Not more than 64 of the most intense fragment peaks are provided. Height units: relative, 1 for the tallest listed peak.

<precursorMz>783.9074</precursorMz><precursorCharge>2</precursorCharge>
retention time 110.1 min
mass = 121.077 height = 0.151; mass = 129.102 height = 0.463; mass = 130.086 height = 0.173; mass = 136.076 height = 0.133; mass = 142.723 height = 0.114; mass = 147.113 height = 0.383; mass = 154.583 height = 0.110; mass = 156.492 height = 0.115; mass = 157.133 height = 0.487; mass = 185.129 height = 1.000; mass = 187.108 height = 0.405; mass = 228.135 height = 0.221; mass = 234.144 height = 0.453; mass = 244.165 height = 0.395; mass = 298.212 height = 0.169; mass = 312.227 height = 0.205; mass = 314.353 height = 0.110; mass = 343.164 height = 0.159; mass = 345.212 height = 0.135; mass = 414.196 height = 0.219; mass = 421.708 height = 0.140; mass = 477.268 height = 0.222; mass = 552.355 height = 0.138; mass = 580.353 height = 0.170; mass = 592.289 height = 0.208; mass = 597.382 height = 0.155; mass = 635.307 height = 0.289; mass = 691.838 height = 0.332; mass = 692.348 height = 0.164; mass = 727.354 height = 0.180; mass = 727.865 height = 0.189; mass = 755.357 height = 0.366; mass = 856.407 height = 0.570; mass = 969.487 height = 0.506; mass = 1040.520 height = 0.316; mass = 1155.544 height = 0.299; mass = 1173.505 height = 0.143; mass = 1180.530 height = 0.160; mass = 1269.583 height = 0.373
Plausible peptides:
- LALNDALTYDKDSK	99%
Formula: C68H111N17O25 | Theoretical neutral mass: 1565.7937 Da | Precursor mass error: +4.2 ppm | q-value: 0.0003 | Residues whose order the peaks leave open: K11-D12
Fragment ions:
* 129.102 = y1-H2O
* 130.086 = y1-NH3
* 136.076 = immonium Y
* 147.113 = y1
* 157.133 = a2
* 185.129 = b2
* 228.135 = internal LN
* 234.144 = y2
* 298.212 = b3
* 414.196 = internal ALND
* 477.268 = y4
* 592.289 = y5
* 635.307 = y11++
* 691.838 = y12++
* 727.354 = y13++
* 755.357 = y6
* 856.407 = y7
* 969.487 = y8
* 1040.520 = y9
* 1155.544 = y10
* 1269.583 = y11

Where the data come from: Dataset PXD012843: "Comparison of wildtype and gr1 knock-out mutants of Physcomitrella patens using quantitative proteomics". The sample analysed here came from Physcomitrium patens. The sample: material: protonema; treatment: high light; time: 1 h; mixed genotypes: wild type background (plastid roGFP2 sensor line) and gr1 knockout. Enzymatic digestion was performed using trypsin. Fragmentation: HCD; instrument: Q Exactive.